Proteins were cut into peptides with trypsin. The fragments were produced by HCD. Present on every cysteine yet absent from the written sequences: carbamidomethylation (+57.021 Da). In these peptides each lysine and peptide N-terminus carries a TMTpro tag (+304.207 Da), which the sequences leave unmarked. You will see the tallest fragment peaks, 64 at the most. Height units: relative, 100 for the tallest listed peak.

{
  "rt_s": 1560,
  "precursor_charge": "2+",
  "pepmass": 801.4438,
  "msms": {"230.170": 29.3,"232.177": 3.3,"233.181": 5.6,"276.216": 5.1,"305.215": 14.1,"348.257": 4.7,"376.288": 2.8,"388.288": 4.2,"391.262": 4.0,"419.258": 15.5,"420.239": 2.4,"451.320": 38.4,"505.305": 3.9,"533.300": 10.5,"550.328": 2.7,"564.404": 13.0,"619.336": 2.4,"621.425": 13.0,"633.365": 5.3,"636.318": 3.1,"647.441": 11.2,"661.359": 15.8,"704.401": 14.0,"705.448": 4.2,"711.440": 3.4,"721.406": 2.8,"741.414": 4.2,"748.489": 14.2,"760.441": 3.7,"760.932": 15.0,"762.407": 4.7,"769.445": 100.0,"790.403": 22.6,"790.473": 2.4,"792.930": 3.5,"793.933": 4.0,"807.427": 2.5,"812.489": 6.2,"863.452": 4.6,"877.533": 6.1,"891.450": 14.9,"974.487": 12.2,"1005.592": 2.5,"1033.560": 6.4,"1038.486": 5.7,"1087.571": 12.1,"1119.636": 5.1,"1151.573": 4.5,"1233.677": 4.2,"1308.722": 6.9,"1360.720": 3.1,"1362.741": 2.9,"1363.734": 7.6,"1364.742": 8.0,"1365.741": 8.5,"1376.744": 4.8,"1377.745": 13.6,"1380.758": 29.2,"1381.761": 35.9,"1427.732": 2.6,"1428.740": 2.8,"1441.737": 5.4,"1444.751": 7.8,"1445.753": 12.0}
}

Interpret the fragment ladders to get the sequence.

Precursor neutral mass is 1600.873 Da (m/z 801.4438, charge state 2+).

y series from the C-terminal end, starting value H2O + H+ (19.018):
y1 451.320: +432.302 = K(+304.21)
y2 564.404: +113.084 = L/I
y3 711.440: +147.036 = M(+15.99)
y4 812.489: +101.049 = T
Last y ion to MH+: 789.39 = a gap, left open

b ladder from the N-terminus, baseline proton = 1.007:
b1 419.258: +418.251 = N with the terminal +304.21
b2 533.300: +114.042 = N
b3 661.359: +128.059 = Q
b4 790.403: +129.044 = E
b5 891.450: +101.047 = T
b6 1038.486: +147.036 = M(+15.99)
b7 1151.573: +113.087 = L/I
What is left from the last b ion to MH+ less water: 432.30 = K(+304.21)

The matching peptide is NNQETM[+15.9949]IK; 1600.874 Da is its calculated mass. These steps cannot tell L from I.

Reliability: 99%
Interpreted peaks:
305.215: whole tag
391.262: a1
419.258: b1
451.320: y1
505.305: a2
533.300: b2
564.404: y2
633.365: a3
647.441: y3-CH4SO
661.359: b3
711.440: y3
748.489: y4-CH4SO
762.407: a4
769.445: precursor-CH4SO++
790.403: b4
792.930: precursor-NH3++
812.489: y4
863.452: a5
877.533: y5-CH4SO
891.450: b5
974.487: b6-CH4SO
1005.592: y6-CH4SO
1038.486: b6
1087.571: b7-CH4SO
1119.636: y7-CH4SO
1151.573: b7